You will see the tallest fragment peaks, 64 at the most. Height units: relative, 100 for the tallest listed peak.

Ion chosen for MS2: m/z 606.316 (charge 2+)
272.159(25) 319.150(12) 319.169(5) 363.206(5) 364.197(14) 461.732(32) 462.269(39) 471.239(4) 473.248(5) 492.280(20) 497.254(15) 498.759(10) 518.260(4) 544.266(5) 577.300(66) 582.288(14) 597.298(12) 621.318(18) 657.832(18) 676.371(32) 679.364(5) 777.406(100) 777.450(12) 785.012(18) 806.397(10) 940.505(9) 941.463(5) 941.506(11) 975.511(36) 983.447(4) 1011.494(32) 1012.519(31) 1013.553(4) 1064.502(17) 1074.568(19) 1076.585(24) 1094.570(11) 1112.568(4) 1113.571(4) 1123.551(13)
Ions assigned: 363.206 is y3, 462.269 is y4, 577.300 is y5, 676.371 is y6, 777.406 is y7, 1011.494 is y9, 1112.568 is y10, 272.159 is b3, 461.732 is y8-18^2, 497.254 is y9-18^2, 1094.570 is y10-18, 518.260 is b5-18, 1113.571 is y10+i
Likeliest peptide: VTAYTVDVTSR 0.99
Calculated monoisotopic mass: 1210.6194 Da; Share of listed intensity explained: 51%; Bond coverage: 8 of 10

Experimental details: Sample from Ovis aries. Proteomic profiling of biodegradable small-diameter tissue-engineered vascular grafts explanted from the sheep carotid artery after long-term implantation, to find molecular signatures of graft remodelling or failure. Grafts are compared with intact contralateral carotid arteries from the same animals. Protease used: trypsin. The measurements were made on timsTOF Pro.